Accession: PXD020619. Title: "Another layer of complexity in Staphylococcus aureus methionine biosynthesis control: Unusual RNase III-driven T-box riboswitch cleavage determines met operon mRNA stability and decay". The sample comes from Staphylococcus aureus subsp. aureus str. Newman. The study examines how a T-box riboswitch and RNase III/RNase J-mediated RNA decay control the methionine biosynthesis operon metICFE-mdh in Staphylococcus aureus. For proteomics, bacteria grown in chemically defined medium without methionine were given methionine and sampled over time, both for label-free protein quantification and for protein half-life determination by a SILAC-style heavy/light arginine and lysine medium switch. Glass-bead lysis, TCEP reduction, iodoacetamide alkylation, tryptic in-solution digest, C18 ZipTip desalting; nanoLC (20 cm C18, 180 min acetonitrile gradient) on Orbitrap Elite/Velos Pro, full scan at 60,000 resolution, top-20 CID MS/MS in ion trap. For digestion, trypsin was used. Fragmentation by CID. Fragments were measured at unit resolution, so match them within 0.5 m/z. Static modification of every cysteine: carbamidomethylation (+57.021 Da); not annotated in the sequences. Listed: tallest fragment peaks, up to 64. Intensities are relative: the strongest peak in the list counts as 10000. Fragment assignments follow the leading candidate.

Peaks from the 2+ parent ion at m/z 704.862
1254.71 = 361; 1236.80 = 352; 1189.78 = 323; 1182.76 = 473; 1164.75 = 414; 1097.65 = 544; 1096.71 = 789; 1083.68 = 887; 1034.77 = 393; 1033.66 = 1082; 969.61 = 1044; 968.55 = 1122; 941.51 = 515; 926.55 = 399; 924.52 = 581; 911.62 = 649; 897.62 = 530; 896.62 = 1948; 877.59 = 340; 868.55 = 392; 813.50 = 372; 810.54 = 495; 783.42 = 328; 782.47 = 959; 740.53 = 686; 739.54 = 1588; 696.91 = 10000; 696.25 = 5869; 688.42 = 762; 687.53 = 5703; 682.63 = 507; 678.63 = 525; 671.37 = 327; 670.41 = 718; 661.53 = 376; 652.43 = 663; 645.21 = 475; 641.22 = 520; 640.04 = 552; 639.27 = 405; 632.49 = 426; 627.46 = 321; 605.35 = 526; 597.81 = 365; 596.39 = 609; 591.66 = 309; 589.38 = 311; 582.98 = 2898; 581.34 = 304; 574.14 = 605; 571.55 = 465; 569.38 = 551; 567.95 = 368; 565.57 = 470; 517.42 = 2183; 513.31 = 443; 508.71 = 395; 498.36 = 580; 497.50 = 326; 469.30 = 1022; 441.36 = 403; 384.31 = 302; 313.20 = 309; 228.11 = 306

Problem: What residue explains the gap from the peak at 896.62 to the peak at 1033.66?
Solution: The observed gap, 137.04, agrees with the residue mass of histidine (H), 137.06.

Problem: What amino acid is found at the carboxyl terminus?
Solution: K (lysine).

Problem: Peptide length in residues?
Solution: Peptide length = 12 residues.

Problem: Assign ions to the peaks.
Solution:
precursor-18^2	696.25
y10^2	582.98
y9^2	517.42
y8	896.62
y9	1033.66
y7	782.47
y5	596.39
y8 13C	897.62
b4	513.31
y10	1164.75
b8	926.55
y9 13C	1034.77
b7	813.50
b11	1254.71
y7 13C	783.42
b5	627.46

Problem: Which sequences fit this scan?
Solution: MLMHNGEINTIK[Label:13C(6)15N(2)]
Match probability: 99%

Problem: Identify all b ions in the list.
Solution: b4, b5, b7, b8 and b11.

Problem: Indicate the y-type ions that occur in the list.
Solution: y5, y7, y8, y9 and y10.

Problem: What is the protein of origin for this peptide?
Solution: Glutamate synthase, large subunit (gltB, A0A0H3KEH4), residues 239 to 250.

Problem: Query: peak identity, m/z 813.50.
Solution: The signal at m/z 813.50 is annotated b7: the first 7 residues (MLMHNGE), charge 1+.